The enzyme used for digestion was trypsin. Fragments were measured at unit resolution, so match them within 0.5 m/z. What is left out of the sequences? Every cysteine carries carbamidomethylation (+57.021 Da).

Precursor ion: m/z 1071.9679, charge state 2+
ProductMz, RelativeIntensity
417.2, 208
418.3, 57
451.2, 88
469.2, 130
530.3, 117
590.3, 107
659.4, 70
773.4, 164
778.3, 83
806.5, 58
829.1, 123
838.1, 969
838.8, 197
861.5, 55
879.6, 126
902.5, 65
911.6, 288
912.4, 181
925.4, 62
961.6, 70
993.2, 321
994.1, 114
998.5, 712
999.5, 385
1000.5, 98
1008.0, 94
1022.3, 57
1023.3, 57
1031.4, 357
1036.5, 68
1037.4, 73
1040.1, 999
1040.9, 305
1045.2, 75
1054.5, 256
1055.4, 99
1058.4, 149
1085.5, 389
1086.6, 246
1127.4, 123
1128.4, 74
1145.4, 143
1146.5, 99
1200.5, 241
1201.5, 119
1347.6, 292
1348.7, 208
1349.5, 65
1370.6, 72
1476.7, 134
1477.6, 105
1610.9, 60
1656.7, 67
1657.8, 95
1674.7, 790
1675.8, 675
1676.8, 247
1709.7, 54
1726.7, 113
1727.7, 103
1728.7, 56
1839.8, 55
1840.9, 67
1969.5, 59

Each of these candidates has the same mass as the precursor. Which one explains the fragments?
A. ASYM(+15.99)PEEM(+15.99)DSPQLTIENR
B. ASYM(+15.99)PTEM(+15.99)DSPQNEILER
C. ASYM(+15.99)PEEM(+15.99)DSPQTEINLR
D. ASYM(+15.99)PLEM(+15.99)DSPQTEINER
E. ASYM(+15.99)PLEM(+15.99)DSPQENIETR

Candidate B.

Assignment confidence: 99%
Ion assignments: 417.2 y3 | 530.3 y4 | 659.4 y5 | 773.4 y6 | 998.5 y8 | 1085.5 y9 | 1200.5 y10 | 1347.6 y11 | 1476.7 y12 | 1674.7 y14 | 838.1 y14²⁺ | 911.6 y15²⁺ | 993.2 y16²⁺ | 1036.5 y17²⁺ | 469.2 b4 | 1058.4 b9 | 1145.4 b10 | 1370.6 b12 | 1726.7 b15 | 1839.8 b16 | 1656.7 y14-H2O | 829.1 y14-H2O²⁺ | 902.5 y15-H2O²⁺ | 451.2 b4-H2O | 778.3 b7-H2O | 925.4 b8-H2O | 1127.4 b10-H2O | 1709.7 b15-NH3 | 418.3 y3 13C | 999.5 y8 13C | 1086.6 y9 13C | 1146.5 b10 13C | 1201.5 y10 13C | 1348.7 y11 13C | 1477.6 y12 13C | 1675.8 y14 13C | 1727.7 b15 13C | 1840.9 b16 13C